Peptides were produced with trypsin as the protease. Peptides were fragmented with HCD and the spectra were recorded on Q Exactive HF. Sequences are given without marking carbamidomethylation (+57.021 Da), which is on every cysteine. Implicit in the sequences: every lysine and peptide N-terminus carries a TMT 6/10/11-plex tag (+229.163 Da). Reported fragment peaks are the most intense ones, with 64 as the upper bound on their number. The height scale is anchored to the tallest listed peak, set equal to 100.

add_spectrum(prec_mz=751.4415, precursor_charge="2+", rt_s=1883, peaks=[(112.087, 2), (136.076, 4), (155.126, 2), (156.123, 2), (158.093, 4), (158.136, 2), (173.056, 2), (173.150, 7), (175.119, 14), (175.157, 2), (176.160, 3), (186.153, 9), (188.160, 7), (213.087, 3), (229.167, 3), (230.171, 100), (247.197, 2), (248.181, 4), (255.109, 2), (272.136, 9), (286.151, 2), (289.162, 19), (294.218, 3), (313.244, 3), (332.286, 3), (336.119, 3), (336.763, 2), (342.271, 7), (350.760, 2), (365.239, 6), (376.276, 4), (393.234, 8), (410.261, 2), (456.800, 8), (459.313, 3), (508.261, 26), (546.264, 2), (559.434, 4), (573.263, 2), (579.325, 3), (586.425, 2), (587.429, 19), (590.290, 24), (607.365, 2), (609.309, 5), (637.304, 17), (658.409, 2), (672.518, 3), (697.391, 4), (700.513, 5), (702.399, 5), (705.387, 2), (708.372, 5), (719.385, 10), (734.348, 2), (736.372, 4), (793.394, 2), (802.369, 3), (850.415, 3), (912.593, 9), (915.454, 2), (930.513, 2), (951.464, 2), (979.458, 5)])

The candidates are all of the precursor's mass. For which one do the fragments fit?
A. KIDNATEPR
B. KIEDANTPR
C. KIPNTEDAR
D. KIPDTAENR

Selected: D, KIPDTAENR. Matched b and y ions stand at 5 for A, 5 for B, 5 for C and 10 for D.

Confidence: 0.98
Peak annotations:
112.087 → R-NH3 immonium
158.093 → y1-NH3
175.119 → y1
230.171 → whole tag
272.136 → y2-NH3
289.162 → y2
456.800 → b4++
559.434 → a1
573.263 → y5-NH3
587.429 → b1
590.290 → y5
607.365 → b7++
672.518 → a2
700.513 → b2
802.369 → y7
912.593 → b4
915.454 → y8